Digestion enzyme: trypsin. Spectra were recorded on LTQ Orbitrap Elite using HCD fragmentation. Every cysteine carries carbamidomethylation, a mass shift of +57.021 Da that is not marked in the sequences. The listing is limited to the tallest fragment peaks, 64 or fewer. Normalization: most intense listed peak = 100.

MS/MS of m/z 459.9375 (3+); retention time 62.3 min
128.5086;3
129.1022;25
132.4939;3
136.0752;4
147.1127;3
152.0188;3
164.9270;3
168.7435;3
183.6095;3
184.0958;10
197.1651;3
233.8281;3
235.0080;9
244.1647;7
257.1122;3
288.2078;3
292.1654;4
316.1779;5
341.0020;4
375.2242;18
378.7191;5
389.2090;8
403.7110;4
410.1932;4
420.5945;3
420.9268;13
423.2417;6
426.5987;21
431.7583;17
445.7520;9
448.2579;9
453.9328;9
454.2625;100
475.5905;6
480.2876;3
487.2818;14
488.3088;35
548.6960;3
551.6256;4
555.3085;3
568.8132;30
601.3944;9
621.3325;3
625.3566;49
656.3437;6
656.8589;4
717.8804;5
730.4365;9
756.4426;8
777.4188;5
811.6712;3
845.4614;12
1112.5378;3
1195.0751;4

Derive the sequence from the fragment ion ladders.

Precursor: m/z 459.9375; charge: 3+; neutral mass: 1376.791 Da.

Beginning at water plus a proton (19.018), read the y ions from the C-terminus:
y1 147.1127: +128.0949 = K
y(n) 375.2242: +228.1115 = a gap (could be D + L/I, or E + V, or M + P, in either order)
y(n) 488.3088: +113.0846 = L/I
y(n) 601.3944: +113.0856 = L/I
y(n) 730.4365: +129.0421 = E
y(n) 845.4614: +115.0249 = D
Gap from the last y ion to MH+: 532.34 = a gap that this step does not resolve

These singly charged ions give only part of the sequence: [532.34]DELL[228.1115]K. L stands for leucine or isoleucine, which have the same mass.

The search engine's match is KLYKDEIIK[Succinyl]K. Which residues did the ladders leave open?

- KLYK: calculated 532.337, observed 532.34
- K[Succinyl]: calculated 228.111, observed 228.1115
Peptide mass: 1376.792 Da (calculated).

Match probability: 0.85
Close rivals: KLYKDEIIKK[Succinyl], probability 0.15
Explained peaks (top candidate):
y1 147.1127
y2 375.2242
y3 488.3088
y4 601.3944
y5 730.4365
y6 845.4614
y7^2 487.2818
y8^2 568.8132
y9^2 625.3566
b6 777.4188
b6^2 389.2090
b7^2 445.7520
y1-H2O 129.1022
b5-NH3^2 316.1779
p-H2O^3 453.9328
p-NH3^3 454.2625
internal-YK 292.1654
Imm-Y 136.0752